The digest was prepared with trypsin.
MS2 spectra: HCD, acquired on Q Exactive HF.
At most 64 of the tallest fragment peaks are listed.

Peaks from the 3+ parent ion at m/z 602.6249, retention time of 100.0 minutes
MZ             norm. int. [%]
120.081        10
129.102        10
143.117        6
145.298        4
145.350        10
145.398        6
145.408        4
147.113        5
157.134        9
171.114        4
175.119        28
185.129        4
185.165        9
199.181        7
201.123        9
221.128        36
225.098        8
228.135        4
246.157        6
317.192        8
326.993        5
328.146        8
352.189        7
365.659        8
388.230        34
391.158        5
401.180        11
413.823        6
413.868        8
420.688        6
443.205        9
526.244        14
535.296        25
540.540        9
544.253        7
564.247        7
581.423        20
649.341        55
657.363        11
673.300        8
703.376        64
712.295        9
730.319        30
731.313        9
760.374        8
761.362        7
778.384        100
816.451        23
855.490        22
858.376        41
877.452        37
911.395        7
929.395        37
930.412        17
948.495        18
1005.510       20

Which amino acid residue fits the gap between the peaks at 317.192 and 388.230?
Gap 71.038: alanine (A), residue mass 71.037.

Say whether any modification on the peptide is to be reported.
No reportable modification.

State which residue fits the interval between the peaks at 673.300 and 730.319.
Peak-to-peak difference 57.019; matches glycine (G), residue mass 57.021.

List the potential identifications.
HSFATEGAGAVENFAAAR (prob. 0.99)

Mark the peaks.
y1 at 175.119; y2 at 246.157; y3 at 317.192; y4 at 388.230; y5 at 535.296; y6 at 649.341; y7 at 778.384; y8 at 877.452; y9 at 948.495; y10 at 1005.510; b2 at 225.098; b4 at 443.205; b5 at 544.253; b6 at 673.300; b7 at 730.319; b7^2 at 365.659; b8^2 at 401.180; b9 at 858.376; b10 at 929.395; y7-H2O at 760.374; y7-NH3 at 761.362; b5-H2O at 526.244; b6-H2O^2 at 328.146; b7-H2O at 712.295; b9-H2O^2 at 420.688; b10-H2O at 911.395; internal AV-CO at 143.117; internal AV at 171.114; internal GAV at 228.135; internal ENF at 391.158; imm(F) at 120.081